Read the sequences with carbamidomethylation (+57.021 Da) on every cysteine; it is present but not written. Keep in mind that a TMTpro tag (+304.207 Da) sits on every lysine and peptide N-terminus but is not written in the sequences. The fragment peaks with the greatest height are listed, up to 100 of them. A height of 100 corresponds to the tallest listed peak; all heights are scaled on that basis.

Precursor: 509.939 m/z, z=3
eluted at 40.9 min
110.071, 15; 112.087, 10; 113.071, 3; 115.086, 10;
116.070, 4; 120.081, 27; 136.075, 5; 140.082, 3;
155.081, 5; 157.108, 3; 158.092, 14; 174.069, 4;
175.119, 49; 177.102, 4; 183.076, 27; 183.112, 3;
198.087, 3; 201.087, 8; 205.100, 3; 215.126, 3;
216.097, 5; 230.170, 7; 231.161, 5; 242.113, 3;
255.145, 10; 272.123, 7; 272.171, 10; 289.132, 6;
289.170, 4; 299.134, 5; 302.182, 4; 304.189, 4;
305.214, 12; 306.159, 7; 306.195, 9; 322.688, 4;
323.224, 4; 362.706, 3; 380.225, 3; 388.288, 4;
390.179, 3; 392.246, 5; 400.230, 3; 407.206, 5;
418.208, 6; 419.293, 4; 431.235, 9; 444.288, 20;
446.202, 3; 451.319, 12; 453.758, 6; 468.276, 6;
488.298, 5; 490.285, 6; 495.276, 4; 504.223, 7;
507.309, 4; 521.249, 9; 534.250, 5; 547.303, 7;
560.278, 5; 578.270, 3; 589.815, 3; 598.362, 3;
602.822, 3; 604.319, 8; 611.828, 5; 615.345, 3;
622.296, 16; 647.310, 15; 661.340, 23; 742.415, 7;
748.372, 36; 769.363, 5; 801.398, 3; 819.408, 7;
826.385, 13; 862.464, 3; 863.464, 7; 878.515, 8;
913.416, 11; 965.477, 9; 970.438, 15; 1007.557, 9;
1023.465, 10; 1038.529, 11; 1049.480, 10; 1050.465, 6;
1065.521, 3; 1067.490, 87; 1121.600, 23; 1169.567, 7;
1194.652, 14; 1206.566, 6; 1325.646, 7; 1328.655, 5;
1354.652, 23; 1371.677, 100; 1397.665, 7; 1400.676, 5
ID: RPGSGFTNTMR (0.99)
Modifications: only the fixed ones
Calculated mass: 1526.7948 Da
Backbone bonds with an ion: 10 of 10
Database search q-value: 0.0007
Organism: Mus musculus
Observed mass: 1526.795 Da
Order taken from the database: none
Fragment assignments: 112.087 is imm(R-NH3), 120.081 is imm(F), 157.108 is y1-H2O+, 158.092 is y1-NH3+, 175.119 is y1+, 231.161 is b1++, 242.113 is int(PGS), 289.132 is y2-NH3+, 299.134 is int(PGSG), 305.214 is whole tag, 306.159 is y2+, 380.225 is b5++, 390.179 is y3-NH3+, 407.206 is y3+, 446.202 is int(PGSGF), 453.758 is b6++, 495.276 is b7-H2O++, 504.223 is y4-NH3+, 521.249 is y4+, 534.250 is y10++, 598.362 is b3-NH3+, 602.822 is b9-H2O++, 611.828 is b9++, 622.296 is y5+, 742.415 is b5-NH3+, 769.363 is y6+, 826.385 is y7+, 913.416 is y8+, 970.438 is y9+, 1007.557 is b7+, 1049.480 is y10-H2O+, 1050.465 is y10-NH3+, 1067.490 is y10+, 1121.600 is b8+

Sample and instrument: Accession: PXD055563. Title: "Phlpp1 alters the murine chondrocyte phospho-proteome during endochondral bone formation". The sample originates from Mus musculus. Cell lysis in SDS/TEAB, S-trap trypsin digestion, TMTpro labelling, basic pH fractionation into 12 concatenated fractions; part analysed as total proteome, rest Fe-NTA phosphopeptide enriched; nanoLC C18 120 min gradient, Orbitrap Eclipse DDA. Experimental condition: material: chondrocytes; extract: total protein (unenriched); fraction: 03. Cleaved with trypsin.